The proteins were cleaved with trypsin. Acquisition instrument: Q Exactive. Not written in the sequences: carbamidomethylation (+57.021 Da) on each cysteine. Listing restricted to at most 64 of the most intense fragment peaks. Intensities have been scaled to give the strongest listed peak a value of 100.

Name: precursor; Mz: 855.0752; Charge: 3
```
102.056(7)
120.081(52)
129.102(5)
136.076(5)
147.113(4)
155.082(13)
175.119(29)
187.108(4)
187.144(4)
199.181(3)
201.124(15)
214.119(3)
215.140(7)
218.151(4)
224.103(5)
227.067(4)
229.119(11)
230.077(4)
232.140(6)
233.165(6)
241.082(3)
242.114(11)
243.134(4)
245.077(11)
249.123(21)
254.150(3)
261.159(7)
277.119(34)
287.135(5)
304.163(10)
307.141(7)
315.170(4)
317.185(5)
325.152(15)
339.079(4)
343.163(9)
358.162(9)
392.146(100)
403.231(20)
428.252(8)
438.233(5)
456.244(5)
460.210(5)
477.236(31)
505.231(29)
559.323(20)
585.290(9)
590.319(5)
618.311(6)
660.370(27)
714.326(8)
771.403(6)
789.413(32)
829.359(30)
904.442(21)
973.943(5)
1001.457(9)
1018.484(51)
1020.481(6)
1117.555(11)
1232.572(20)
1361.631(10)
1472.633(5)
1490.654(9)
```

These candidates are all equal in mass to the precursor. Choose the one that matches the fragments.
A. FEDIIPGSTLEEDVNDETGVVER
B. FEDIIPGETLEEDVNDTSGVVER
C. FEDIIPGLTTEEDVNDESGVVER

Answer: A
Compare the matched b and y ions: 16 for A, 8 for B and 8 for C.

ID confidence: confident, 99%
Peak annotations:
- 102.06: imm. E
- 120.08: imm. F
- 155.08: int. PG
- 175.12: y1
- 187.14: int. TL-CO
- 201.12: int. DI-CO
- 214.12: int. VN
- 215.14: int. TL
- 224.10: int. PGS-H2O
- 227.07: int. ED-H2O
- 229.12: int. DI
- 230.08: int. ND
- 242.11: int. PGS
- 243.13: int. LE
- 245.08: int. ED
- 249.12: a2
- 277.12: b2
- 287.14: y2-NH3
- 304.16: y2
- 343.16: int. PGST
- 358.16: int. EDI
- 392.15: b3
- 403.23: y3
- 456.24: int. PGSTL
- 477.24: a4
- 505.23: b4
- 559.32: y5
- 585.29: int. PGSTLE
- 590.32: a5
- 618.31: b5
- 660.37: y6
- 771.40: y7-H2O
- 789.41: y7
- 904.44: y8
- 1001.46: y9-NH3
- 1018.48: y9
- 1117.56: y10
- 1232.57: y11
- 1361.63: y12
- 1490.65: y13